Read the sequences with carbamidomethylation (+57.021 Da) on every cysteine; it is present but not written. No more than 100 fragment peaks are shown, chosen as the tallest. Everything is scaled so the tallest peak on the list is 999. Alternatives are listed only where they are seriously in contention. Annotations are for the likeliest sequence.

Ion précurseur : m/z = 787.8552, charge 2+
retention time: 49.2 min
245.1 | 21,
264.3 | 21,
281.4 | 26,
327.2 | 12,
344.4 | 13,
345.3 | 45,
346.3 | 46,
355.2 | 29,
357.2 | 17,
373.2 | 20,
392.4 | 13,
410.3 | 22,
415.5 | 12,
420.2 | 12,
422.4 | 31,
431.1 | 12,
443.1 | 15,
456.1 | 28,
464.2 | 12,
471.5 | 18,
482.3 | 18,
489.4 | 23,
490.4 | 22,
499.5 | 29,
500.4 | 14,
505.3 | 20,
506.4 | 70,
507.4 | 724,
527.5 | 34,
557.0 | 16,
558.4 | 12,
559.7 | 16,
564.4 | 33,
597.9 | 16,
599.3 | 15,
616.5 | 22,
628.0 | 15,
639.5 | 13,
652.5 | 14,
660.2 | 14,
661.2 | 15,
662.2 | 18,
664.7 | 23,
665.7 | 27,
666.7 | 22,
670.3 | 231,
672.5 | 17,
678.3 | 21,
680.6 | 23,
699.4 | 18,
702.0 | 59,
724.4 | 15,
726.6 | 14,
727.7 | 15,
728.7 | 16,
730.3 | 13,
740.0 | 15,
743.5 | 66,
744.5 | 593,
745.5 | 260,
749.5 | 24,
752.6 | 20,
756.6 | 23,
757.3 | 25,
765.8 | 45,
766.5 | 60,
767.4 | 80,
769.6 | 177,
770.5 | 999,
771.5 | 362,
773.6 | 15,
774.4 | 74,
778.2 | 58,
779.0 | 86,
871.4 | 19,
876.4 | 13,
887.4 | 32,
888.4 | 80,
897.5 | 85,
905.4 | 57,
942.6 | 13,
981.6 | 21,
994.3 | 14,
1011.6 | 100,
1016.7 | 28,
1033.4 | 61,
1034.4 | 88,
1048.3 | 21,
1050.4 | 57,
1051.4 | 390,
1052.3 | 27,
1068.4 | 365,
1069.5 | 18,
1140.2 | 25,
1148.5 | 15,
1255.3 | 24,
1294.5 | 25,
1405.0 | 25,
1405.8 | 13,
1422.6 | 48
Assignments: {"410.3": "y3 +EQK(+6)", "507.4": "y4 +P", "670.3": "y5 +Y", "897.5": "y7 +LN", "1011.6": "y8 +N", "506.4": "y8 2+", "702.0": "y11 2+ +FDE", "678.3": "b6", "905.4": "b8 +LN", "1068.4": "b9 +Y", "1294.5": "b11 +PE", "1422.6": "b12 +Q", "264.3": "y2-NH3", "767.4": "y6-NH3", "774.4": "b7-NH3", "887.4": "b8-H2O", "888.4": "b8-NH3", "1050.4": "b9-H2O", "1051.4": "b9-NH3", "779.0": "precursor-H2O 2+", "1052.3": "b9-NH3 iso1", "1069.5": "b9 iso1"}
Likeliest peptide: GDFDENLNYPEQK(+6)
Estimated probability: 0.99
PTMs: a heavy SILAC label on K13
Calculated monoisotopic mass: 1573.6992 Da
Error: -2.1 ppm
Matched intensity: 40%
Bonds covered: 8 of 12
Source protein: Vacuolar protein sorting-associated protein 29 (Vps29, Q9QZ88)
Protein positions: 61-73
Species: Mus musculus
Observed mass: 1573.696 Da

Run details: Taxonomy: Mus musculus. Conditions of this sample: strain: TtT/GF; material: cultured cells; silac mix: vehicle (light) and TGFβ (heavy); fraction: fraction 1. The enzyme used for digestion was trypsin. Source instrument: LTQ Orbitrap. The fragment scans are low resolution (about ±0.5 m/z).